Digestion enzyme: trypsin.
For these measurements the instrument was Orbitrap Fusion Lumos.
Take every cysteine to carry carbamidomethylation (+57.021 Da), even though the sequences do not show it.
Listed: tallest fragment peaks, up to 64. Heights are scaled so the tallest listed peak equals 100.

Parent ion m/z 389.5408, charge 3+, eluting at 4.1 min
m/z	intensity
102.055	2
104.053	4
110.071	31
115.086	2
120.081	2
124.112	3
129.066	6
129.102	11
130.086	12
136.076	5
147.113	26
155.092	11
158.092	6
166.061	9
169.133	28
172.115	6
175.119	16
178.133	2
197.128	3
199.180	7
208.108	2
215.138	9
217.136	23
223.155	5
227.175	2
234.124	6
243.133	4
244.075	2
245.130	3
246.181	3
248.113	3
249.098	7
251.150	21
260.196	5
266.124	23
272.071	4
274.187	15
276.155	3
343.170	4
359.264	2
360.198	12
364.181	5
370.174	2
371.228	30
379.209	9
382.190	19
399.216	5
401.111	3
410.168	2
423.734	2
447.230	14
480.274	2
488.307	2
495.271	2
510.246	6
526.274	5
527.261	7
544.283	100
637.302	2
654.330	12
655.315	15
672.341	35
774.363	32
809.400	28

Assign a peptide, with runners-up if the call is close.
IMIHQPSGGAR
Probability: 99%
Other contenders: none

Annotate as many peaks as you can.
175.119  y1
360.198  y4
447.230  y5
544.283  y6
672.341  y7
809.400  y8
527.261  y10²⁺
245.130  b2
495.271  b4
158.092  y1-NH3
343.170  y4-NH3
526.274  y6-H2O
654.330  y7-H2O
655.315  y7-NH3
217.136  a2
129.066  GA internal
223.155  IH-CO internal
251.150  IH internal
266.124  HQ internal
370.174  QPSG internal
379.209  IHQ internal
382.190  MIH internal
510.246  MIHQ internal
104.053  imm. M
110.071  imm. H

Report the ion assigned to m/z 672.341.
The peak at m/z 672.341 comes from y7, that is, the last 7 residues (QPSGGAR), charge 1+.

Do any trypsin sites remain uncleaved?
No, none.

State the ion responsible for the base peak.
The peak at m/z 544.283 comes from y6, that is, the last 6 residues (PSGGAR), charge 1+.

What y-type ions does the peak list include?
y1, y4, y5, y6, y7, y8 and y10.